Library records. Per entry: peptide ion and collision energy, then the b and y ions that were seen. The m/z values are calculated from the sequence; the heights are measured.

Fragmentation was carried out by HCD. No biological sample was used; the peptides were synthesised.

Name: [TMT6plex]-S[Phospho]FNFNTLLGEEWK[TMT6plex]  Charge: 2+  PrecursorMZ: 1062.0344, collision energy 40
* 376.276 -> 1000 (y1)
* 562.355 -> 940 (y2)
* 877.462 -> 870 (y5)
* 691.398 -> 520 (y3)
* 990.546 -> 520 (y6)
* 397.169 -> 260 (b1)
* 1103.630 -> 250 (y7)
* 820.440 -> 180 (y4)
* 1204.677 -> 170 (y8)
* 1318.720 -> 130 (y9)
* 658.280 -> 120 (b3)
* 805.348 -> 60 (b4)
* 1465.789 -> 60 (y10)
* 919.391 -> 40 (b5)
* 1579.832 -> 40 (y11)

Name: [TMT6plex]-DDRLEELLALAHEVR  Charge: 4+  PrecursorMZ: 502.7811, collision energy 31
* 642.854 -> 1000 (b9++)
* 270.648 -> 550 (y4++)
* 607.335 -> 520 (b8++)
* 540.289 -> 480 (y4)
* 550.793 -> 390 (b7++)
* 611.326 -> 340 (y5)
* 699.396 -> 310 (b10++)
* 403.230 -> 290 (y3)
* 306.167 -> 220 (y5++)
* 274.187 -> 210 (y2)
* 734.914 -> 210 (b11++)
* 494.251 -> 200 (b6++)
* 345.197 -> 170 (b1)
* 555.309 -> 140 (y14+++)
* 362.709 -> 100 (y6++)
* 724.410 -> 80 (y6)
* 175.119 -> 70 (y1)
* 578.979 -> 70 (b13+++)
* 398.227 -> 60 (y7++)
* 535.965 -> 50 (b12+++)
* 795.447 -> 50 (y7)
* 429.730 -> 40 (b5++)
* 308.666 -> 30 (b3++)
* 460.224 -> 30 (b2)
* 516.967 -> 30 (y13+++)
* 454.769 -> 20 (y8++)
* 511.311 -> 20 (y9++)
* 575.833 -> 10 (y10++)

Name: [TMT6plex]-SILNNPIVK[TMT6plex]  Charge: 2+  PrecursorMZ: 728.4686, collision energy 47
* 317.202 -> 1000 (b1)
* 430.286 -> 480 (b2)
* 376.276 -> 400 (y1)
* 475.344 -> 230 (y2)
* 657.413 -> 200 (b4)
* 543.370 -> 190 (b3)
* 685.481 -> 130 (y4)
* 771.456 -> 130 (b5)
* 588.428 -> 30 (y3)
* 868.509 -> 20 (b6)
* 799.524 -> 10 (y5)

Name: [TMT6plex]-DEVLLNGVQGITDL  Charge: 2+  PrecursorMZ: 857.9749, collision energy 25
* 1069.609 -> 1000 (b8)
* 799.476 -> 544 (b5)
* 1197.668 -> 478 (b9)
* 686.392 -> 413 (b4)
* 913.519 -> 391 (b6)
* 646.341 -> 348 (y6)
* 348.177 -> 326 (y3)
* 1367.773 -> 326 (b11)
* 970.541 -> 304 (b7)
* 1254.689 -> 304 (b10)
* 573.308 -> 174 (b3)
* 518.282 -> 109 (y5)
* 247.129 -> 87 (y2)
* 916.473 -> 87 (y9)
* 132.102 -> 43 (y1)
* 461.261 -> 43 (y4)
* 474.240 -> 43 (b2)
* 1029.557 -> 43 (y10)

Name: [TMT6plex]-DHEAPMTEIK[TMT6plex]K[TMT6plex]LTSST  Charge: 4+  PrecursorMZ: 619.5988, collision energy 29
* 341.672 -> 1000 (b4++)
* 897.526 -> 850 (y12++)
* 306.153 -> 840 (b3++)
* 598.686 -> 750 (y12+++)
* 682.336 -> 720 (b4)
* 783.479 -> 550 (y10++)
* 849.000 -> 300 (y11++)
* 482.256 -> 290 (b2)
* 611.299 -> 290 (b3)
* 390.198 -> 170 (b5++)
* 732.956 -> 170 (y9++)
* 241.632 -> 150 (b2++)
* 611.892 -> 130 (y7++)
* 668.434 -> 110 (y8++)
* 933.045 -> 80 (y13++)
* 345.197 -> 70 (b1)
* 694.406 -> 50 (b12+++)
* 455.718 -> 40 (b6++)
* 622.365 -> 40 (y13+++)
* 656.711 -> 40 (b11+++)
* 865.519 -> 40 (y6)
* 120.066 -> 30 (y1)
* 570.763 -> 30 (b8++)
* 207.098 -> 20 (y2)
* 294.130 -> 20 (y3)
* 506.242 -> 20 (b7++)
* 728.089 -> 20 (b13+++)
* 395.177 -> 10 (y4)
* 508.261 -> 10 (y5)
* 566.336 -> 10 (y11+++)
* 757.099 -> 10 (b14+++)
* 786.110 -> 10 (b15+++)
* 910.429 -> 10 (b6)

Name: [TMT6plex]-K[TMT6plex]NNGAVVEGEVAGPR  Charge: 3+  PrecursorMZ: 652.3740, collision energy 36
* 472.290 -> 1000 (b5++)
* 521.824 -> 870 (b6++)
* 728.912 -> 670 (b10++)
* 913.474 -> 550 (y9)
* 814.405 -> 490 (y8)
* 571.358 -> 450 (b7++)
* 685.363 -> 450 (y7)
* 635.880 -> 350 (b8++)
* 436.771 -> 330 (b4++)
* 1012.542 -> 290 (y10)
* 499.299 -> 250 (y5)
* 408.261 -> 200 (b3++)
* 778.446 -> 200 (b11++)
* 664.390 -> 190 (b9++)
* 891.002 -> 160 (b14++)
* 1140.601 -> 140 (y12)
* 175.119 -> 120 (y1)
* 813.964 -> 120 (b12++)
* 400.230 -> 90 (y4)
* 943.573 -> 90 (b5)
* 1083.579 -> 90 (y11)
* 1368.687 -> 90 (y14)
* 329.193 -> 80 (y3)
* 1042.641 -> 80 (b6)
* 351.239 -> 70 (b2++)
* 842.475 -> 70 (b13++)
* 294.218 -> 60 (b1++)
* 1254.644 -> 60 (y13)
* 628.341 -> 50 (y6)
* 272.172 -> 40 (y2)
* 587.428 -> 40 (b1)
* 701.471 -> 20 (b2)
* 872.535 -> 20 (b4)
* 1456.816 -> 10 (b10)

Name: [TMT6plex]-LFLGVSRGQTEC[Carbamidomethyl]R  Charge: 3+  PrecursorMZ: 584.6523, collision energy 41
* 660.428 -> 1000 (b4)
* 335.150 -> 960 (y2)
* 490.323 -> 730 (b2)
* 750.320 -> 670 (y6)
* 175.119 -> 630 (y1)
* 343.254 -> 550 (b1)
* 709.404 -> 320 (b11++)
* 603.407 -> 270 (b3)
* 705.351 -> 260 (y12++)
* 759.497 -> 220 (b5)
* 565.240 -> 210 (y4)
* 789.419 -> 190 (b12++)
* 594.359 -> 150 (b9++)
* 846.529 -> 110 (b6)
* 501.819 -> 100 (b7++)
* 631.817 -> 100 (y11++)
* 464.192 -> 90 (y3)
* 644.882 -> 90 (b10++)
* 693.298 -> 90 (y5)
* 575.275 -> 80 (y10++)
* 497.230 -> 50 (y8++)
* 993.453 -> 50 (y8)
* 530.329 -> 40 (b8++)
* 453.714 -> 30 (y7++)
* 546.764 -> 30 (y9++)

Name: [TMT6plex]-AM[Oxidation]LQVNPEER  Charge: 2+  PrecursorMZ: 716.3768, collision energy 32
* 304.162 -> 1000 (y2)
* 175.119 -> 750 (y1)
* 301.207 -> 420 (b1)
* 902.497 -> 310 (b6)
* 530.257 -> 250 (y4)
* 689.385 -> 190 (b4)
* 644.300 -> 160 (y5)
* 788.454 -> 160 (b5)
* 984.511 -> 160 (y8)
* 743.368 -> 150 (y6)
* 871.427 -> 150 (y7)
* 448.243 -> 140 (b2)
* 1128.592 -> 140 (b8)
* 561.327 -> 90 (b3)
* 1131.546 -> 70 (y9)
* 1257.635 -> 70 (b9)
* 433.204 -> 10 (y3)

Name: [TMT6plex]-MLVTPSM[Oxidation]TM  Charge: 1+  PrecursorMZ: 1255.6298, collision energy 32
* 674.411 -> 1000 (b4)
* 573.363 -> 790 (b3)
* 474.295 -> 560 (b2)
* 361.211 -> 250 (b1)
* 582.226 -> 110 (y5)
* 858.496 -> 110 (b6)
* 683.274 -> 60 (y6)
* 1005.531 -> 40 (b7)
* 1106.579 -> 20 (b8)
* 398.141 -> 10 (y3)

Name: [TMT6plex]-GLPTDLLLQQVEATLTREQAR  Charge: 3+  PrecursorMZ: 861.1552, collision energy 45
* 713.403 -> 1000 (b5)
* 287.192 -> 430 (b1)
* 400.276 -> 420 (b2)
* 826.487 -> 400 (b6)
* 939.571 -> 200 (b7)
* 175.119 -> 190 (y1)
* 374.215 -> 70 (y3)
* 503.257 -> 60 (y4)
* 935.031 -> 50 (y16++)
* 1052.655 -> 50 (b8)
* 246.156 -> 40 (y2)
* 523.291 -> 40 (y9++)
* 598.376 -> 40 (b4)
* 637.347 -> 20 (y11++)
* 701.376 -> 20 (y12++)
* 974.538 -> 20 (y8)
* 1045.575 -> 20 (y9)
* 1091.595 -> 20 (y19++)
* 1174.617 -> 20 (y10)
* 497.328 -> 10 (b3)
* 760.406 -> 10 (y6)
* 765.405 -> 10 (y13++)
* 821.947 -> 10 (y14++)
* 873.490 -> 10 (y7)
* 1180.714 -> 10 (b9)

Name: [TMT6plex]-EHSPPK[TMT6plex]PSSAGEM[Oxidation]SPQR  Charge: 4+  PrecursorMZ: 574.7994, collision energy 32
* 571.965 -> 1000 (y14+++)
* 567.837 -> 950 (b6++)
* 583.304 -> 750 (b3)
* 808.917 -> 600 (y13++)
* 292.156 -> 400 (b3++)
* 496.272 -> 400 (b2)
* 400.230 -> 350 (y3)
* 487.262 -> 300 (y4)
* 581.761 -> 300 (y11++)
* 554.967 -> 250 (b12+++)
* 634.298 -> 250 (y5)
* 248.639 -> 200 (b2++)
* 378.894 -> 200 (b6+++)
* 820.362 -> 200 (y7)
* 857.443 -> 200 (y14++)
* 1162.516 -> 200 (y11)
* 340.682 -> 150 (b4++)
* 410.685 -> 150 (y7++)
* 603.978 -> 150 (b13+++)
* 738.914 -> 150 (b10++)
* 831.946 -> 150 (b12++)
* 978.431 -> 150 (y9)
* 492.945 -> 100 (b10+++)
* 659.880 -> 100 (b8++)
* 703.396 -> 100 (b9++)
* 175.119 -> 50 (y1)

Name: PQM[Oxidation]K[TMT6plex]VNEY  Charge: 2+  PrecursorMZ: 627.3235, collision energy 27
* 536.787 -> 1000 (b7++)
* 415.244 -> 720 (b5++)
* 1028.528 -> 520 (y6)
* 472.265 -> 450 (b6++)
* 226.119 -> 410 (b2)
* 365.710 -> 350 (b4++)
* 829.480 -> 290 (b5)
* 881.493 -> 240 (y5)
* 578.797 -> 130 (y7++)
* 730.412 -> 130 (b4)
* 373.154 -> 120 (b3)
* 425.167 -> 90 (y3)
* 943.523 -> 80 (b6)
* 1156.587 -> 80 (y7)